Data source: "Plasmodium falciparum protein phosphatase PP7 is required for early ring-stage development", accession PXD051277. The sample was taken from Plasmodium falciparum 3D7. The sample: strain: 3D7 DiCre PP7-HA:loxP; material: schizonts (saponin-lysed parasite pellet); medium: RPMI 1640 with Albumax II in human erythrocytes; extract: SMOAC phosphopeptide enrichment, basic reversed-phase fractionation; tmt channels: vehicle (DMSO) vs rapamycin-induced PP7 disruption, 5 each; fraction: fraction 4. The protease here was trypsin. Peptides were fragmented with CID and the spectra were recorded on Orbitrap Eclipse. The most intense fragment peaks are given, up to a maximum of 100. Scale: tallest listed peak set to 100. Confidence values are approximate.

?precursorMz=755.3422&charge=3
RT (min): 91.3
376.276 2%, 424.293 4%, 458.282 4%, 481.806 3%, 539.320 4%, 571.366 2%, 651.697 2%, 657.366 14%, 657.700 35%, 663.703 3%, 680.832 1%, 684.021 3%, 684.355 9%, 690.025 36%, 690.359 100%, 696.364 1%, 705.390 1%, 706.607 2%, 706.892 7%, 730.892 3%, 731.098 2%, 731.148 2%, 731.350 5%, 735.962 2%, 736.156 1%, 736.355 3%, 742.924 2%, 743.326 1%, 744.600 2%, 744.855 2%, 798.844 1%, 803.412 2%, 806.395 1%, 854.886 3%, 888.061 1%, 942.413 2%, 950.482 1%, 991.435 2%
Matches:
- (+229.16)-IDIS(+79.97)S(+79.97)S(+79.97)DDDNK(+229.16)K(+229.16) (85%)
PTMs: a TMT 6/10/11-plex tag on the N-terminus, phosphorylation on S4, phosphorylation on S5, phosphorylation on S6, a TMT 6/10/11-plex tag on K11 and a TMT 6/10/11-plex tag on K12; Chemical formula: C77[13C]12H152N18[15N]3O40P3; Precursor error: +0.7 ppm; Share of listed intensity explained: 8%; Bond coverage: 6 of 11; Protein: HSP20-like chaperone, putative (PF3D7_1448700, Q8IKY6); Location: 13-24; Taxon: Plasmodium falciparum; Order not fixed by the main ion series: I1-D2, S4-D7, N10-K11
Annotated peaks:
mz,ion
376.276,y1
424.293,y3 2+
458.282,b2
481.806,y4 2+
539.320,y5 2+
571.366,b3
854.886,y10-H3PO4 2+